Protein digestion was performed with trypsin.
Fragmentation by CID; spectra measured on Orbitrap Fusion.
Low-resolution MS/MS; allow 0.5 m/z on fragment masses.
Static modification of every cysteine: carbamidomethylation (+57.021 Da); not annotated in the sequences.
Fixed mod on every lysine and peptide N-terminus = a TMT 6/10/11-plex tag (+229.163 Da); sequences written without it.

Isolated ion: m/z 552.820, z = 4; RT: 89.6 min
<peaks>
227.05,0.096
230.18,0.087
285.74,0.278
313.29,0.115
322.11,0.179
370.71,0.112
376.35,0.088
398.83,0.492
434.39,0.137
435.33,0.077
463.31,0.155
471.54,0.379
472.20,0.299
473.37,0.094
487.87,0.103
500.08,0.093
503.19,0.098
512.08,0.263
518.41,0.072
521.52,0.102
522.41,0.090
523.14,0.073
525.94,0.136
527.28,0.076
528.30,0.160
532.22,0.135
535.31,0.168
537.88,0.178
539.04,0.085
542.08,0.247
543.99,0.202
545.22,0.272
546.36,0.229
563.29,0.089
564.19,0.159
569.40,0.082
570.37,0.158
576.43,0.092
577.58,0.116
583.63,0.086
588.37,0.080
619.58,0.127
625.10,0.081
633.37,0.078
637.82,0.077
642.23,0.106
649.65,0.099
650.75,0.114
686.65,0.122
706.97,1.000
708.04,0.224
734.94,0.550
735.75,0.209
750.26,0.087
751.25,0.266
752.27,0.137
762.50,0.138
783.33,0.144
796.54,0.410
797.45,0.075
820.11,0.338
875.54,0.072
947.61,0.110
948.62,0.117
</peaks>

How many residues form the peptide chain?
Its length is 14 residues.

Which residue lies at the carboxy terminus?
The residue is lysine (K).

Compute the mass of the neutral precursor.
The expression (m/z − 1.00728) × 4 evaluates to 2207.251 Da.

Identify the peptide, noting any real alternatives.
DNSPPPAFKPEPPK (high)

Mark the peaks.
b9++: 706.97
y9++: 734.94
y5++: 398.83
y5: 796.54
b11++: 820.11
b8++ or b3-H2O: 528.30
y3: 570.37
y8++: 686.65
y6++: 577.58
y1: 376.35
y5 13C: 797.45
a3: 518.41
y12++: 875.54

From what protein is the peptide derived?
Tight junction protein 2 (TJP2, Q9UDY2), residues 984 to 997.

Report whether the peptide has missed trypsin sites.
Zero.